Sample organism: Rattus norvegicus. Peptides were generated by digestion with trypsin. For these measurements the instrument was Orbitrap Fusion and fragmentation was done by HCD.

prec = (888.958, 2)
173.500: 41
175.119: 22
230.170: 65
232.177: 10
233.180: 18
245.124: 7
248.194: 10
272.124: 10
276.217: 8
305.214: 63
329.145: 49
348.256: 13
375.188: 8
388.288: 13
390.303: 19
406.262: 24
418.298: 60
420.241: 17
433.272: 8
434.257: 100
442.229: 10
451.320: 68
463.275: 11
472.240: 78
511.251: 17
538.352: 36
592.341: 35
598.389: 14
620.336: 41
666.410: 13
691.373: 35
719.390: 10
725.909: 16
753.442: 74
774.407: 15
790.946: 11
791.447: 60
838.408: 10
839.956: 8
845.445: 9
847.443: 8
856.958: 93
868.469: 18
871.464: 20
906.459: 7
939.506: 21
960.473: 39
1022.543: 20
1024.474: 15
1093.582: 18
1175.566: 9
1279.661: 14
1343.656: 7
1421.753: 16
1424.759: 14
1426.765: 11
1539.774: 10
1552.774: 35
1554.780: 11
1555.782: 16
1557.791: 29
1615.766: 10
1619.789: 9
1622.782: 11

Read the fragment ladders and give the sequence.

The precursor ion at m/z 888.958 carries charge 2+, so its neutral mass is 1775.901 Da.

y ladder, starting at 19.018 for water plus a proton, read from the C-terminus:
y1 451.320: +432.302 = K(+304.21)
y2 538.352: +87.032 = S
y3 666.410: +128.058 = Q
y4 753.442: +87.032 = S
y5 868.469: +115.027 = D
y6 939.506: +71.037 = A
y 1343.656: +404.150 = an unresolved gap
Subtracting the last y ion from MH+: 433.25 = E with the terminal +304.21

The b ions, taken from the N-terminus, build up from a proton (1.007):
b1 434.257: +433.250 = E with the terminal +304.21
b2 620.336: +186.079 = W
b3 691.373: +71.037 = A
b4 838.408: +147.035 = M(+15.99)
b 1024.474: +186.066 = perhaps W, or A + D, or E + G (order unknown)

Match = (tmtpro)-EWAM(ox)ADSQSK(tmtpro), mass (calc.) = 1775.901 Da.

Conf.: 99%
Peak identities:
tag ion	305.21
a1	406.26
b1	434.26
y1	451.32
y2	538.35
a2	592.34
b2	620.34
y3	666.41
b3	691.37
y4	753.44
b4-CH4SO	774.41
b4	838.41
b5-CH4SO	845.45
precursor-CH4SO^2+	856.96
y5	868.47
y6	939.51
b6-CH4SO	960.47
y7-CH4SO	1022.54
b6	1024.47
y8-CH4SO	1093.58
b8-CH4SO	1175.57
y9-CH4SO	1279.66
y9	1343.66